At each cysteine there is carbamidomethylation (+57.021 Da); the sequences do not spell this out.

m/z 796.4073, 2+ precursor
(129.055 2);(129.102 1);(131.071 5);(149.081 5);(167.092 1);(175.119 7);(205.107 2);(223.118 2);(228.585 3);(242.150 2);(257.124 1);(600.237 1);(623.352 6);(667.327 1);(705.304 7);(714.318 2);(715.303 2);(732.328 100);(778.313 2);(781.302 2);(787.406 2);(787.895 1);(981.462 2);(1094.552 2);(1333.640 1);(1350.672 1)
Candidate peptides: {"LQQQLNDAENKYK": 0.90}
Modified residues: none
Formula: C68H110N20O24
Precursor mass error: -0.1 ppm
Matched intensity: 8%
Bond coverage: 3 of 12
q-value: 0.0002
Source protein: Centrosomal protein of 120 kDa (CEP120, Q8N960)
Residues: 783-795
Precursor neutral mass: 1590.800 Da
Fragment ions:
(129.055 2) <?>;(129.102 1) <y1-H2O>;(131.071 5) <?>;(149.081 5) <?>;(167.092 1) <?>;(175.119 7) <?>;(205.107 2) <?>;(223.118 2) <?>;(228.585 3) <?>;(242.150 2) <b2>;(257.124 1) <?>;(600.237 1) <?>;(623.352 6) <?>;(667.327 1) <y11-NH3^2>;(705.304 7) <?>;(714.318 2) <?>;(715.303 2) <?>;(732.328 100) <?>;(778.313 2) <?>;(781.302 2) <?>;(787.406 2) <precursor-H2O^2>;(787.895 1) <precursor-NH3^2>;(981.462 2) <y8>;(1094.552 2) <y9>;(1333.640 1) <y11-NH3>;(1350.672 1) <y11>

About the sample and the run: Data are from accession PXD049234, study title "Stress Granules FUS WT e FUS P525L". This one is from Homo sapiens. Experimental condition: material: stress granule immunoprecipitate; genotype: FUS P525L; treatment: anti-GFP pull-down (GFP-G3BP1); stress: sodium arsenite 0.5 mM. The proteins had been digested by trypsin. Peptides were fragmented with HCD and the spectra were recorded on Orbitrap Exploris 480.